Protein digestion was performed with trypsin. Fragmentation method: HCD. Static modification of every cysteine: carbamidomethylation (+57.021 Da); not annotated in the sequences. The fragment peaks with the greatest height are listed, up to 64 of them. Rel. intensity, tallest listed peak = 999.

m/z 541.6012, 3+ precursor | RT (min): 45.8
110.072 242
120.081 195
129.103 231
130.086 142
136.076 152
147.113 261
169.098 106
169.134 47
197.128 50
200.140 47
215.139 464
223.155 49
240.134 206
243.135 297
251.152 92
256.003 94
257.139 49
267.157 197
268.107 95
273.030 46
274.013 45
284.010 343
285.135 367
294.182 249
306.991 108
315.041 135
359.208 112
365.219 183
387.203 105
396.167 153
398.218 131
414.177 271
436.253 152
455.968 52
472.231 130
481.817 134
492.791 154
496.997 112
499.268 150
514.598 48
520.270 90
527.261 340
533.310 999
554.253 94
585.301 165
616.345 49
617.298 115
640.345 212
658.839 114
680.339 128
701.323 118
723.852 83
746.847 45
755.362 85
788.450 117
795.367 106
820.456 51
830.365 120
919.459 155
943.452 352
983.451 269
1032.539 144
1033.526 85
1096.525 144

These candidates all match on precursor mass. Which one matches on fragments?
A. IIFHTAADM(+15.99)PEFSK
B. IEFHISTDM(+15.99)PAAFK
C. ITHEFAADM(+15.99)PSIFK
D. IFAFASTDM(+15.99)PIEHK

IEFHISTDM(+15.99)PAAFK, labeled B. Matches among the b and y ions: 2 for A, 17 for B, 4 for C and 2 for D.

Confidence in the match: confident
Peak identities: 110.072 (imm. H); 120.081 (imm. F); 129.103 (y1-H2O); 130.086 (y1-NH3); 147.113 (y1); 169.098 (int(PA)); 215.139 (a2); 223.155 (int(HI-CO)); 240.134 (int(PAA)); 243.135 (b2); 251.152 (int(HI)); 257.139 (int(FH-CO)); 267.157 (y5++); 285.135 (int(FH)); 294.182 (y2); 365.219 (y3); 387.203 (int(PAAF)); 396.167 (int(EFH-H2O)); 398.218 (int(FHI)); 414.177 (int(EFH)); 436.253 (y4); 472.231 (b8++); 499.268 (a4); 520.270 (precursor-CH4SO+++); 527.261 (b4); 533.310 (y5); 585.301 (y11-CH4SO++); 616.345 (y6-CH4SO); 617.298 (y11++); 640.345 (b5); 680.339 (y6); 746.847 (y13-NH3++); 755.362 (y13++); 795.367 (y7); 943.452 (b8); 983.451 (y9); 1032.539 (y10-CH4SO); 1096.525 (y10)